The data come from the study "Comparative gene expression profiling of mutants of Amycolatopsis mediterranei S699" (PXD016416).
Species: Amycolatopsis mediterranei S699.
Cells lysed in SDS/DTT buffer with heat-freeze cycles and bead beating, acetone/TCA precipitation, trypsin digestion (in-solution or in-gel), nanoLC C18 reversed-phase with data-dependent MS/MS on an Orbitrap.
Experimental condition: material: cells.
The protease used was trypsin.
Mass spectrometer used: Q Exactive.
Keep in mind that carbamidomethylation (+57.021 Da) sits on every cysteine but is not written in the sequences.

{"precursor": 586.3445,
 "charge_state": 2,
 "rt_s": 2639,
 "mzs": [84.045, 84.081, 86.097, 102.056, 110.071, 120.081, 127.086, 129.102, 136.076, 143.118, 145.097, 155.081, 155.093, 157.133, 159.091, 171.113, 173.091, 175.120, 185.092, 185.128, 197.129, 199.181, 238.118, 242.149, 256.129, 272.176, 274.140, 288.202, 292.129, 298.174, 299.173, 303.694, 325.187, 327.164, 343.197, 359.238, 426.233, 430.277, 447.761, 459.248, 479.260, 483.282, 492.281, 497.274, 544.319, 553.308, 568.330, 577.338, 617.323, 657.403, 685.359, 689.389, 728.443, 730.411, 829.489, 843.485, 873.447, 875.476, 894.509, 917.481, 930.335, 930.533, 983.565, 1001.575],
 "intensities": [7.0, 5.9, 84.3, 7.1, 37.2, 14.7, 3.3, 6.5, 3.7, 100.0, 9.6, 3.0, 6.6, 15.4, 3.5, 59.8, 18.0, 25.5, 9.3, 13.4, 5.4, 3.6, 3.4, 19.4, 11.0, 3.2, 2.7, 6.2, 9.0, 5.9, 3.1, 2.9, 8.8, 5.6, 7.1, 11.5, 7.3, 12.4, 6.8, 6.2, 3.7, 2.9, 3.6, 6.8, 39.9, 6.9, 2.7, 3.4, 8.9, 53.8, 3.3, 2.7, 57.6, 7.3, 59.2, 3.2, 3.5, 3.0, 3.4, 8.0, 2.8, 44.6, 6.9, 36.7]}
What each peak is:
| m/z | ion |
|---|---|
| 86.10 | immonium L/I |
| 143.12 | a2 |
| 145.10 | internal AT-CO |
| 155.08 | internal AT-H2O |
| 157.13 | internal IA-CO |
| 171.11 | b2 |
| 173.09 | internal AT |
| 175.12 | y1 |
| 185.13 | internal IA |
| 242.15 | b3 |
| 256.13 | internal ATT-H2O |
| 274.14 | internal ATT |
| 288.20 | y2 |
| 299.17 | internal ALN |
| 325.19 | b4-H2O |
| 343.20 | b4 |
| 359.24 | y3 |
| 426.23 | b5-H2O |
| 430.28 | y4 |
| 492.28 | y10-H2O(2+) |
| 497.27 | b6-H2O |
| 544.32 | y5 |
| 577.34 | prec-H2O(2+) |
| 657.40 | y6 |
| 728.44 | y7 |
| 829.49 | y8 |
| 930.53 | y9 |
| 983.57 | y10-H2O |
| 1001.58 | y10 |
Best match: GIATTALNAALR
Match probability: 99%
Modified residues: none; Elemental formula: C50H90N16O16; Calculated monoisotopic mass: 1170.6721 Da; Precursor error: +2.0 ppm; Share of listed intensity explained: 77%; Backbone bonds with an ion: 10 of 11; Species: Amycolatopsis mediterranei